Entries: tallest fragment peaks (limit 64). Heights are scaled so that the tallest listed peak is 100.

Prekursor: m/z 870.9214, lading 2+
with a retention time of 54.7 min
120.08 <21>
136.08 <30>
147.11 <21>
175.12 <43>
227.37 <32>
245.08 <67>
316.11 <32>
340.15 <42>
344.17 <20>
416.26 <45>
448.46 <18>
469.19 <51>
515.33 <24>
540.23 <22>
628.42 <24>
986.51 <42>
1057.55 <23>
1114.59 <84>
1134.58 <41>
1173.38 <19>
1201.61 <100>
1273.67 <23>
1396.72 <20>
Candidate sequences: {"[-17.0265]-QLDEASGANDEIVQLR": "99%"}
Mods: cyclisation to pyroglutamate on the N-terminus; Calculated mass: 1739.8326 Da; Mass error: -2.5 ppm; Explained intensity: 71%; Protein match: Citron Rho-interacting kinase (CIT, O14578); Position in protein: 973-988; Organism: Homo sapiens; Observed mass: 1739.828 Da
Peaks accounted for: 175.12 is y1; 245.08 is internal DE; 316.11 is internal DEA; 340.15 is b3; 416.26 is y3; 469.19 is b4; 515.33 is y4; 540.23 is b5; 628.42 is y5; 986.51 is y8; 1057.55 is y9; 1114.59 is y10; 1201.61 is y11

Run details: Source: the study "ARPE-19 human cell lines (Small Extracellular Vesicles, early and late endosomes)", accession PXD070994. The biological material was derived from Homo sapiens. The sample: strain: ARPE-19; material: small extracellular vesicles. Proteins were subjected to digestion with trypsin. Instrument: Q Exactive HF.